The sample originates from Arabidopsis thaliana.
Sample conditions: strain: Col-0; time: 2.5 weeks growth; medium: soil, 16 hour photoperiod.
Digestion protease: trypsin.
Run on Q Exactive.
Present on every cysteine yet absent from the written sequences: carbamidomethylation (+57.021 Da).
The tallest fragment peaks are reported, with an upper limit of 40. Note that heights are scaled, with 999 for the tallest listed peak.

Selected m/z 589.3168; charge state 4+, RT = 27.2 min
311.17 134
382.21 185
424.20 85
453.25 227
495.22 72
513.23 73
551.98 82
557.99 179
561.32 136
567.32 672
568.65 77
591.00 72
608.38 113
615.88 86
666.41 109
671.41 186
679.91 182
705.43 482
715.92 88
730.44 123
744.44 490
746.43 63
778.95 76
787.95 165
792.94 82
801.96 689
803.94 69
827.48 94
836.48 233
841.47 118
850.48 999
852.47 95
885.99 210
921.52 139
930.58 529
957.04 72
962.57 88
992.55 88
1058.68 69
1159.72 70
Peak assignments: {"y6": 608.38, "y7 +P": 705.43, "y9 +PK": 930.58, "y10 +K": 1058.68, "y11 +T": 1159.72, "y12++ +A": 615.88, "y14++ +AT(fo)": 715.92, "y15++ +G": 744.44, "y16++ +D": 801.96, "y17++ +P": 850.48, "y17+++": 567.32, "y18++ +A": 885.99, "y18+++": 591.00, "y19++ +A": 921.52, "y20++ +A": 957.04, "y21++ +A": 992.55, "b6": 513.23, "y13-H2O++": 671.41, "y16-H2O++": 792.94, "y17-H2O++": 841.47, "b6-H2O": 495.22, "internal-PAAA": 311.17, "internal-PAAAA": 382.21, "internal-PAAAAA": 453.25}
Call: DSPAAAAAPDGAT(fo)ATKPKPPPIGPK (confidence 55%); DSPAAAAAPDGATAT(fo)KPKPPPIGPK (confidence 5%)
These differ only in where the modification sits.
Measured neutral mass: 2353.238 Da